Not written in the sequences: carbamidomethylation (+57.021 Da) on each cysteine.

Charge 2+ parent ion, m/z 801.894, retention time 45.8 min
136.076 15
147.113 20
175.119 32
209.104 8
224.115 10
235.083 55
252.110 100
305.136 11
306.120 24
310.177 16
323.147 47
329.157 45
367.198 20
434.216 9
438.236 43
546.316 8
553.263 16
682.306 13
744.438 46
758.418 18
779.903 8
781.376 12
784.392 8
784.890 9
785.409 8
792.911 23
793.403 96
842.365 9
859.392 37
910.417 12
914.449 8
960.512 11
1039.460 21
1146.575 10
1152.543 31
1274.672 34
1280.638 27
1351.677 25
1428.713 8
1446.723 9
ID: NHAKLEEVEDAGYK [0.99]
Modified residues: none
Formula: C69H107N19O25
Calculated mass: 1601.7686 Da
Intensity explained: 57%
Bond coverage: 12 of 13
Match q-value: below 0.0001
Protein match: Trigger factor (tig, Q8R5Z2)
Position in protein: 145-158
Neutral mass: 1601.773 Da
Residues the ladder does not order: N1-H2
Marked peaks: 136.076 = immonium Y | 147.113 = y1 | 209.104 = int HA | 224.115 = a2 | 235.083 = b2-NH3 | 252.110 = b2 | 305.136 = b3-H2O | 306.120 = b3-NH3 | 310.177 = y2 | 323.147 = b3 | 367.198 = y3 | 434.216 = b4-NH3 | 438.236 = y4 | 546.316 = b5-H2O | 553.263 = y5 | 682.306 = y6 | 781.376 = y7 | 910.417 = y8 | 1039.460 = y9 | 1152.543 = y10 | 1280.638 = y11 | 1351.677 = y12
Likely co-fragmented peptide: RGDKGETDLLGGSAAR [z=2] - 175.119 = y1 | 329.157 = b3 | 744.438 = y8 | 859.392 = b8 | 960.512 = y10 | 1146.575 = y12 | 1274.672 = y13 | 1428.713 = b15 | 1446.723 = y15

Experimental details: In terms of species, the sample is from Fusobacterium nucleatum subsp. nucleatum ATCC 23726. The digest was prepared with trypsin. For these measurements the instrument was Orbitrap Fusion and fragmentation was done by HCD.